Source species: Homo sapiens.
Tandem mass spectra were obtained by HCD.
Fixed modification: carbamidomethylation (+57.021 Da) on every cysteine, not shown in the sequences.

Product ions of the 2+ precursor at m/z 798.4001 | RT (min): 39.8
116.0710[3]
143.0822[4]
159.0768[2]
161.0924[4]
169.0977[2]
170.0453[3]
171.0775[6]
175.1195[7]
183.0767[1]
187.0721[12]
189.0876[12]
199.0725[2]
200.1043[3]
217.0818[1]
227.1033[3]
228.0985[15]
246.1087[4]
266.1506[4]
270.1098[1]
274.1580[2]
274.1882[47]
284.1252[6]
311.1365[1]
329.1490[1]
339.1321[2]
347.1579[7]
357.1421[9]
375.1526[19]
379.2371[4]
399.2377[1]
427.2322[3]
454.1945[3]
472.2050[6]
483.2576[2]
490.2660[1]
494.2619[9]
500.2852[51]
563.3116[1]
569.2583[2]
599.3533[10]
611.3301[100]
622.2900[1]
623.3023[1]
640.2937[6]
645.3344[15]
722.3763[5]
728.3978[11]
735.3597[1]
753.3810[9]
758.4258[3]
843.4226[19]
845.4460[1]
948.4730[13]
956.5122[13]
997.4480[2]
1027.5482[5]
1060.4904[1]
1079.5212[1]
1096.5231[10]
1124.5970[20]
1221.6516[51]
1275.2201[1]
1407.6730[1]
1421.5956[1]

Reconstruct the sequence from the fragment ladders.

Given a precursor m/z of 798.4001 and a charge of 2+, the neutral mass equals 1594.786 Da.

The y ions, taken from the C-terminus, build up from water plus a proton (19.018):
y1 175.1195: +156.1017 = R
y2 274.1882: +99.0687 = V
y4 500.2852: +226.0970 = a gap consistent with E + P
y5 599.3533: +99.0681 = V
y6 728.3978: +129.0445 = E
y7 843.4226: +115.0248 = D
y8 956.5122: +113.0896 = L/I
y9 1027.5482: +71.0360 = A
y10 1124.5970: +97.0488 = P
y11 1221.6516: +97.0546 = P
What is left from the last y ion to MH+: 374.14 = an unassigned stretch

Take a proton (1.007) as the start and read the b series from the N-terminus:
b2 189.0876: +188.0803 = a gap consistent with G + M, or S + T
b3 246.1087: +57.0211 = G
b4 375.1526: +129.0439 = E
b5 472.2050: +97.0524 = P
b6 569.2583: +97.0533 = P
b7 640.2937: +71.0354 = A
b8 753.3810: +113.0873 = L/I
b10 997.4480: +244.0670 = a gap consistent with D + E
b11 1096.5231: +99.0751 = V

Putting the steps together: [gap 188.0803]GEPPALDEV[gap 226.0970]VR. This is not a full sequence. I and L are not distinguished.

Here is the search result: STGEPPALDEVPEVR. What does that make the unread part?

188.0803 = ST (calculated 188.080)
226.0970 = PE (calculated 226.095)
Calculated mass 1594.784 Da; observed 1594.786 Da.

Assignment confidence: 99%
Peak annotations: 611.3301 y11++; 1221.6516 y11+; 500.2852 y4+; 274.1882 y2+; 1124.5970 y10+; 843.4226 y7+; 375.1526 b4+; 228.0985 b3-H2O+; 956.5122 y8+; 187.0721 internal GE; 189.0876 b2+; 728.3978 y6+; 1096.5231 b11+; 599.3533 y5+; 494.2619 internal PPALD; 357.1421 b4-H2O+; 753.3810 b8+; 347.1579 a4+; 175.1195 y1+; 640.2937 b7+; 284.1252 internal GEP; 171.0775 b2-H2O+; 472.2050 b5+; 1027.5482 y9+; 266.1506 internal PPA; 161.0924 a2+; 379.2371 internal PPAL; 246.1087 b3+; 227.1033 internal EP; 454.1945 b5-H2O+; 569.2583 b6+; 483.2576 y4-NH3+; 997.4480 b10+; 169.0977 internal PA; 159.0768 internal TG; 623.3023 internal PPALDE; 622.2900 b7-H2O+